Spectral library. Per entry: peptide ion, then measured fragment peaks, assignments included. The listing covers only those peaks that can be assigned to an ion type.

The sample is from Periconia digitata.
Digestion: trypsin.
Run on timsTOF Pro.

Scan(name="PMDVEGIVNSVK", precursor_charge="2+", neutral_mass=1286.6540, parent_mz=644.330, peak_mz=[229.099,344.124,447.249,572.234,629.251,635.329,659.397,716.425,742.338,828.436,845.470,944.541,1059.562,1172.572,1190.598], ab=[15,47,38,38,14,20,22,84,22,8,100,71,84,15,12], label=["b2","b3","y4","b5","b6","parent-H2O^2","y6","y7","b7","y8-NH3","y8","y9","y10","y11-H2O","y11"])
P(correct): 99%

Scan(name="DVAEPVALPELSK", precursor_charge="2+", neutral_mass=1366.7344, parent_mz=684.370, peak_mz=[286.137,387.187,415.178,573.320,607.338,611.297,686.404,757.440,856.510,953.562,1082.613,1135.627,1153.642], ab=[5,1,13,14,2,2,11,18,7,100,9,1,8], label=["b3","a4","b4","y5","int. PVALPE","b6","y6","y7","y8","y9","y10","y11-H2O","y11"])
P(correct): 99%

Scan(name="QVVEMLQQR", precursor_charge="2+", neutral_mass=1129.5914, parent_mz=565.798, peak_mz=[228.134,303.173,310.170,431.229,438.230,439.215,456.243,527.293,544.317,557.294,658.327,675.354,682.352,786.380,804.398,885.452,886.431,903.468,1002.534], ab=[1,5,3,11,4,8,4,3,28,8,5,55,4,5,77,2,5,100,12], label=["b2","y2","b3-NH3","y3","b4-H2O","b4-NH3","b4","y4-NH3","y4","parent-NH3^2","y5-NH3","y5","b6-H2O","y6-H2O","y6","y7-H2O","y7-NH3","y7","y8"])
P(correct): 99%

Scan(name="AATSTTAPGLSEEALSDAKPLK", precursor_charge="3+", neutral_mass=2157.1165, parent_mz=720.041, peak_mz=[244.123,357.245,414.202,556.381,586.281,604.298,613.276,671.399,672.683,714.034,729.388,758.429,871.513,942.553,957.998,1071.600,1200.636,1287.663,1554.865,1625.862,1726.919,1827.967,1880.954,1998.013,2016.037], ab=[3,3,3,2,10,3,3,3,2,5,2,11,3,6,5,4,2,6,100,39,20,33,6,3,10], label=["b3","y3","b5-H2O","y5","b7-H2O","b7","int. PGLSEE","y6","y20^3","parent-H2O^3","y14^2","y7","y8","y9","y19^2","y10","y11","y12","y15","y16","y17","y18","b20-H2O","y20-H2O","y20"])
P(correct): 99%